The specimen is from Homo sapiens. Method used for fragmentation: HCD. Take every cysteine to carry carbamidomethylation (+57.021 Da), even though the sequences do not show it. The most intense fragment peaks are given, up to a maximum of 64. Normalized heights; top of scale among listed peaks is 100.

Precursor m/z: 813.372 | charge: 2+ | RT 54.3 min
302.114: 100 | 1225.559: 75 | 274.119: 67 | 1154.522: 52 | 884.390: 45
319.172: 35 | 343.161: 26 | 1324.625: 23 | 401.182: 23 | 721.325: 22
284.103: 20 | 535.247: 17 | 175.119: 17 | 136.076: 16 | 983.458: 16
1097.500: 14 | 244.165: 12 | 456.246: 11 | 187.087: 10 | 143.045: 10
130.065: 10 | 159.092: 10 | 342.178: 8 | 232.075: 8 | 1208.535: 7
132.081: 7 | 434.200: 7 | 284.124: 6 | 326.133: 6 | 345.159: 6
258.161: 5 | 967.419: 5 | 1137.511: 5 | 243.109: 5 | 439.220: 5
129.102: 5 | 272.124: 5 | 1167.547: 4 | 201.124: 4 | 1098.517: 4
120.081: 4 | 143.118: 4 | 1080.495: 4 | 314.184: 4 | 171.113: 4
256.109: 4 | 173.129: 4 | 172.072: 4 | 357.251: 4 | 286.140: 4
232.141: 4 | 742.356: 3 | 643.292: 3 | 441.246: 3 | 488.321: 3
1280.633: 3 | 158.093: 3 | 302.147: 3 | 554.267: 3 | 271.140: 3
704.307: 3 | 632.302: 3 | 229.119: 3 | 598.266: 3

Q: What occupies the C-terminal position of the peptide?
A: R, arginine.

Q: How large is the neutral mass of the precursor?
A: Result 1624.729 Da; calc: (m/z − 1.00728) × 2.

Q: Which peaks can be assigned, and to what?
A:
imm(Y): 136.076
internal VA-CO: 143.118
y1-NH3: 158.093
imm(W): 159.092
internal VA: 171.113
internal GN: 172.072
y1: 175.119
y2: 232.141
internal AGN: 243.109
internal GNV: 271.140
a2: 274.119
b2-H2O: 284.103
b2: 302.114
y3-NH3: 302.147
y3: 319.172
internal VAGN: 342.178
b3: 401.182
y4: 434.200
y5: 535.247
y6: 721.325
b7: 742.356
y7: 884.390
y8: 983.458
y9: 1097.500
y10: 1154.522
y11-NH3: 1208.535
y11: 1225.559
y12: 1324.625

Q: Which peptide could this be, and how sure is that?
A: DWVAGNVYWTDSGR [secure]

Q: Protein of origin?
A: Prolow-density lipoprotein receptor-related protein 1 (LRP1, Q07954), residues 3966 to 3979.

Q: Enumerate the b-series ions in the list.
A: b2, b3 and b7.

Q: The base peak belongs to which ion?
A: The peak at m/z 302.114 comes from b2, that is, the first 2 residues (DW), charge 1+.

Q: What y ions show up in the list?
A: y1, y2, y3, y4, y5, y6, y7, y8, y9, y10, y11 and y12.